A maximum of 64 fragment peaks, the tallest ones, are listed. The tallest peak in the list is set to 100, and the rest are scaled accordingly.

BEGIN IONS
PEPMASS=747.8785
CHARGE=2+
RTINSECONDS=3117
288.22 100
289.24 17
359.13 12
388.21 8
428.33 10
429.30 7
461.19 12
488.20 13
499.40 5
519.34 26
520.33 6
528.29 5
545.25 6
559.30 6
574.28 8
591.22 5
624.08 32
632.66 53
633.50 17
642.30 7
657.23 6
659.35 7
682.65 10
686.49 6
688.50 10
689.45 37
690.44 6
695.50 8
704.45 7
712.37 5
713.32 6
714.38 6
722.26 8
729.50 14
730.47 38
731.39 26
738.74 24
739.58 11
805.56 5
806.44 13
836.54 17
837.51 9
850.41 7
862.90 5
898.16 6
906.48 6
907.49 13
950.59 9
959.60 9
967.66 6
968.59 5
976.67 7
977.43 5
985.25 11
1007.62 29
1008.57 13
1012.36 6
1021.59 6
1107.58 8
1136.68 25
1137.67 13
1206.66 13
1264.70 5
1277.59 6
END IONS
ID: MVQEGNFGIMVAAK
Reliability: 99%
Alternatives: -
Mods: none
Monoisotopic mass: 1493.7371 Da
Bonds covered: 11 of 13
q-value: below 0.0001
From protein: ATP-dependent 6-phosphofructokinase (pfkA, U1FCF5)
Residues: 323-336
Neutral mass: 1493.742 Da
What each peak is: {"289.24": "y3", "388.21": "y4", "519.34": "y5", "689.45": "y7", "836.54": "y8", "950.59": "y9", "1007.62": "y10", "1136.68": "y11", "1264.70": "y12", "682.65": "y13++", "359.13": "b3", "488.20": "b4", "545.25": "b5", "659.35": "b6", "806.44": "b7", "976.67": "b9", "1107.58": "b10", "1206.66": "b11", "1277.59": "b12", "624.08": "y12-H2O++", "528.29": "b5-NH3", "642.30": "b6-NH3", "632.66": "y12++ or y6", "738.74": "precursor-H2O++", "520.33": "y5 iso1", "690.44": "y7 iso1", "837.51": "y8 iso1", "1008.57": "y10 iso1", "1137.67": "y11 iso1"}

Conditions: The origin of the sample is Cutibacterium granulosum DSM 20700. The digesting enzyme was trypsin. The measurements used Orbitrap Fusion Lumos as the mass spectrometer and CID for fragmentation. The fragment scans are low resolution (about ±0.5 m/z).